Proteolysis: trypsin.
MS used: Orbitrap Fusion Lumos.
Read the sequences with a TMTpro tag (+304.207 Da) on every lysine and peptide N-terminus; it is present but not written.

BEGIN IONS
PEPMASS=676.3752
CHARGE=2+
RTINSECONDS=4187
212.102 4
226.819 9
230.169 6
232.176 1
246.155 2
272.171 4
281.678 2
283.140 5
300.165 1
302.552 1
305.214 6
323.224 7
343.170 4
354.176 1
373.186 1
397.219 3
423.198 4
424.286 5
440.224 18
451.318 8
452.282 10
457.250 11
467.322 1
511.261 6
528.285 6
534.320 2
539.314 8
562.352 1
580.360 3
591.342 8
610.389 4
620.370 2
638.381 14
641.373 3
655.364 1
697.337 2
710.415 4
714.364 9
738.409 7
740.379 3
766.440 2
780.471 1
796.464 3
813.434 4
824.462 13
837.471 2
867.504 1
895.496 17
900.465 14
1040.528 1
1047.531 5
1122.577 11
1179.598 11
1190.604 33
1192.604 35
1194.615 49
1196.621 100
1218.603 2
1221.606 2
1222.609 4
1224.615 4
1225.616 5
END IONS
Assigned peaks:
246.155,y2 +AR
457.250,y4 +PN
528.285,y5 +A
714.364,y6 +W
813.434,y7 +V
900.465,y8 +S
452.282,b1 +F
539.314,b2 +S
638.381,b3 +V
824.462,b4 +W
895.496,b5 +A
343.170,y3-NH3
440.224,y4-NH3
511.261,y5-NH3
697.337,y6-NH3
620.370,b3-H2O
424.286,a1
610.389,a3
796.464,a4
867.504,a5
283.140,int APN
354.176,int APNA
373.186,int SVW
305.214,cleaved tag
Peptide call: FSVWAPNAR, 0.99
Modifications: only the fixed ones
Formula: C57[13C]7H95N15[15N]2O15
Calculated monoisotopic mass: 1350.7369 Da
Intensity explained: 32%
Bond coverage: 6 of 8
Precursor neutral mass: 1350.736 Da